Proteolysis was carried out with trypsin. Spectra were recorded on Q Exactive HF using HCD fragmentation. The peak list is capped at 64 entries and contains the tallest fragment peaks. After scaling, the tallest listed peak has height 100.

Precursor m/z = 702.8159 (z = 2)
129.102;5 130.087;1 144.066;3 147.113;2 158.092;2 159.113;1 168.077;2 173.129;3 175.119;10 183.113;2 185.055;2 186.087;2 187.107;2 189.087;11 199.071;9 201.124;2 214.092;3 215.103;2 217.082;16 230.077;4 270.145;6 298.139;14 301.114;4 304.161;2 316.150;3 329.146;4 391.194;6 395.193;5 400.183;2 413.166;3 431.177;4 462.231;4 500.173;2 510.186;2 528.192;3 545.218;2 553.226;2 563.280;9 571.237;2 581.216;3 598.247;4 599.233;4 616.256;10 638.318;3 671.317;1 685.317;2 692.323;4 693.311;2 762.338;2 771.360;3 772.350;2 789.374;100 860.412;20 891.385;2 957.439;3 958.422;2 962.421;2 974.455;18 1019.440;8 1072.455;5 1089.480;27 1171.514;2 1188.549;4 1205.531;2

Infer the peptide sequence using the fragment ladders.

The 2+ precursor ion, m/z 702.8159, has neutral mass 1403.617 Da.

y-ion ladder, read starting at the C-terminus, from H2O plus a proton (19.018):
y1 175.119: +156.101 = R
y2 304.161: +129.042 = E
y3 391.194: +87.033 = S
y4 462.231: +71.037 = A
y5 563.280: +101.049 = T
y6 692.323: +129.043 = E
y7 789.374: +97.051 = P
y8 860.412: +71.038 = A
y9 974.455: +114.043 = N
y10 1089.480: +115.025 = D
y11 1188.549: +99.069 = V
Last y ion to whole peptide (MH+): 216.08 = perhaps C + L/I, or D + T, or E + S (order unknown)

b ions, from the N-terminus, starting at a proton (1.007):
b2 217.082: +216.075 = perhaps C + L/I, or D + T, or E + S (order unknown)
b3 316.150: +99.068 = V
b4 431.177: +115.027 = D
b5 545.218: +114.041 = N
b6 616.256: +71.038 = A

Partial sequence: [216.075]VDNAPETASER.

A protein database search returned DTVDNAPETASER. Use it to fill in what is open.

The gap of 216.075 is DT, calculated 216.075.
The peptide's calculated mass is 1403.616 Da.

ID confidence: 0.99
Marked peaks: 175.12 -> y1 +R; 304.16 -> y2 +E; 391.19 -> y3 +S; 462.23 -> y4 +A; 563.28 -> y5 +T; 692.32 -> y6 +E; 789.37 -> y7 +P; 395.19 -> y7^2; 860.41 -> y8 +A; 974.46 -> y9 +N; 1089.48 -> y10 +D; 1188.55 -> y11 +V; 217.08 -> b2 +DT; 316.15 -> b3 +V; 431.18 -> b4 +D; 545.22 -> b5 +N; 616.26 -> b6 +A; 158.09 -> y1-NH3; 771.36 -> y7-H2O; 772.35 -> y7-NH3; 1072.46 -> y10-NH3; 1171.51 -> y11-NH3; 199.07 -> b2-H2O; 298.14 -> b3-H2O; 413.17 -> b4-H2O; 528.19 -> b5-NH3; 598.25 -> b6-H2O; 599.23 -> b6-NH3; 189.09 -> a2; 173.13 -> int. TV-CO; 183.11 -> int. TV-H2O; 186.09 -> int. NA; 187.11 -> int. VD-CO; 201.12 -> int. TV; 215.10 -> int. VD; 230.08 -> int. DN; 301.11 -> int. DNA; 329.15 -> int. VDN; 400.18 -> int. VDNA